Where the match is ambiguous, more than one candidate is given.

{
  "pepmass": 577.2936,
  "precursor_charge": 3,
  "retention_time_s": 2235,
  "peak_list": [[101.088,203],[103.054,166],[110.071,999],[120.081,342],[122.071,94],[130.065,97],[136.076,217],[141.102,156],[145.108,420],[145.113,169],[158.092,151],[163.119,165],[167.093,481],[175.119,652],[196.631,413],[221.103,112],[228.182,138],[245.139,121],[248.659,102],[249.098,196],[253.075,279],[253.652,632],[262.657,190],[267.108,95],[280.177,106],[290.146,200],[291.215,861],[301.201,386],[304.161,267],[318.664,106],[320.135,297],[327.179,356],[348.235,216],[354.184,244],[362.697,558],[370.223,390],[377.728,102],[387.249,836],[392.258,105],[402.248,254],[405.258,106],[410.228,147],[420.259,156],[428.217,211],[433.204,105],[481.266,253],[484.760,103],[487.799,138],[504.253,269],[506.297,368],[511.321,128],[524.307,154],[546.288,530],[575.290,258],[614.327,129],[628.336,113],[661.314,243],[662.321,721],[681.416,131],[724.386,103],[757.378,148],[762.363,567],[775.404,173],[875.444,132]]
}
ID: NK[+144.1021]HEAMITDLEER
ID confidence: very high
Mods: an iTRAQ 4-plex tag on K2
Source protein: Myosin-9 (MYH9, P35579)
Position in protein: 1023-1035
Measured neutral mass: 1728.859 Da
Interpreted peaks: 175.119 y1, 304.161 y2, 433.204 y3, 546.288 y4, 661.314 y5, 762.363 y6, 875.444 y7, 387.249 b2, 524.307 b3, 262.657 b3(2+), 327.179 b4(2+), 724.386 b5, 362.697 b5(2+), 428.217 b6(2+), 484.760 b7(2+), 158.092 y1-17, 370.223 b2-17, 506.297 b3-18, 253.652 b3-18(2+), 318.664 b4-17(2+), 354.184 b5-17(2+), 249.098 int HE-18, 267.108 int HE, 110.071 Imm-H, 145.108 cleaved tag

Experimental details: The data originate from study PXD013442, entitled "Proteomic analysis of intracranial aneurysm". The biological source of the sample is Homo sapiens. The protease used was trypsin. Mass spectrometer LTQ Orbitrap, fragmentation HCD.